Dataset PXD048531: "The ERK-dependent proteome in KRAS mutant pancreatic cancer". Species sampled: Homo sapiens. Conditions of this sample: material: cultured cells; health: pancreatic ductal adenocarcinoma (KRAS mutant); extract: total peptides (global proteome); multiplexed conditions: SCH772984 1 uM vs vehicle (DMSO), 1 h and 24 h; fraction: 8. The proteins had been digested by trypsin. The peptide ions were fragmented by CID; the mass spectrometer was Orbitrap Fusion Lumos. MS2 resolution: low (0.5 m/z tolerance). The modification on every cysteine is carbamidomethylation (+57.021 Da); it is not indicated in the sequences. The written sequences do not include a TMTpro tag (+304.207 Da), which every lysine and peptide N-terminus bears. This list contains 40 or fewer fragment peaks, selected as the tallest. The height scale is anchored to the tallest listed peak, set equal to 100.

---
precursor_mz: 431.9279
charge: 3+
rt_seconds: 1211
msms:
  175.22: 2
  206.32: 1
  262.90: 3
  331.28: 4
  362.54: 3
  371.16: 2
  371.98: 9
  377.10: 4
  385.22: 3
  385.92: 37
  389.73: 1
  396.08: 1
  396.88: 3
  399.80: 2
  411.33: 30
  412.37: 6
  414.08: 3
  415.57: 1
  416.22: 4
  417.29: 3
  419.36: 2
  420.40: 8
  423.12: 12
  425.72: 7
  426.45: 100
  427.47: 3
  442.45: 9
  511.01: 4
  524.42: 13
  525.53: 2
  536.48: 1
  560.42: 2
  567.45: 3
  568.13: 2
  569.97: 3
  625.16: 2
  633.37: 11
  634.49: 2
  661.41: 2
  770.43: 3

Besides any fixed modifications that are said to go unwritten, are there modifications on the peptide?
Nope.

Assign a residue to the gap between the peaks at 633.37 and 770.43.
Observed difference: 137.06. Matching residue: histidine (H). Residue mass: 137.06.

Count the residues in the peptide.
Residues: 8.

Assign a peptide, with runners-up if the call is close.
- ITNHIHVR, probability 0.98

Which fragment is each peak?
385.92 [b4^2], 411.33 [y3], 524.42 [y4], 633.37 [b3], 442.45 [b5^2], 412.37 [y3 iso1], 511.01 [b6^2], 331.28 [y5^2], 262.90 [y4^2], 770.43 [b4], 661.41 [y5], 175.22 [y1], 560.42 [b7^2], 634.49 [b3 iso1], 525.53 [y4 iso1]

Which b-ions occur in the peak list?
b3, b4, b5, b6 and b7.

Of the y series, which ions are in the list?
y1, y3, y4 and y5.